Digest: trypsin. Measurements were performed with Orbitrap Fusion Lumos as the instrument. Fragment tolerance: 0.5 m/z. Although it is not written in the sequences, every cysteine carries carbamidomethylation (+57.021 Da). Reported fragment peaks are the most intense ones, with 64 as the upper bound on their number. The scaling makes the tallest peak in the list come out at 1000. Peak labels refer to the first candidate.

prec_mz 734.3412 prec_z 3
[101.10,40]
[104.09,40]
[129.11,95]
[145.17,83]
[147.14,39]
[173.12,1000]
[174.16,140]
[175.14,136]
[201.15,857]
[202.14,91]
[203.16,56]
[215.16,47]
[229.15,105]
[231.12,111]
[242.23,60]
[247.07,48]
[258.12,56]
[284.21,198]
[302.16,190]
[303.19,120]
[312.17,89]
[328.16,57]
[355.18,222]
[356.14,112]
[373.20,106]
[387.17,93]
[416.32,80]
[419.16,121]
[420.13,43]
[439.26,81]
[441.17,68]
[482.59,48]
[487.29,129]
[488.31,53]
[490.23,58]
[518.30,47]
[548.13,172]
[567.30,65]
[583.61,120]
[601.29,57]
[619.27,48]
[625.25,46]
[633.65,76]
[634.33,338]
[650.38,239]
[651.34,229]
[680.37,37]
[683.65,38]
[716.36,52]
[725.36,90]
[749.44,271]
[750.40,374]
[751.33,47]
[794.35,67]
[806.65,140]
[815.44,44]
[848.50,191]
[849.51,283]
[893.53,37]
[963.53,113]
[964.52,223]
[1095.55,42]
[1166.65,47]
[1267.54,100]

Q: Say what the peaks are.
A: 104.09 = immonium M, 129.11 = y1-H2O, 147.14 = y1, 201.15 = a2, 229.15 = b2, 258.12 = y2-H2O, 284.21 = y4++, 302.16 = a3, 312.17 = b3-H2O, 439.26 = y3, 441.17 = b4-H2O, 548.13 = y9++, 567.30 = y4, 680.37 = y5, 794.35 = y6, 815.44 = y13++, 893.53 = y7, 963.53 = b16++, 1095.55 = y9

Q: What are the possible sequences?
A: DLTEIQCDMSDVNLKYEK (confident)

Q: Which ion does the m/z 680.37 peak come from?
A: The signal at m/z 680.37 corresponds to y5, namely the last 5 residues (LKYEK), charge 1+.

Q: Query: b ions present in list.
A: b2 and b16.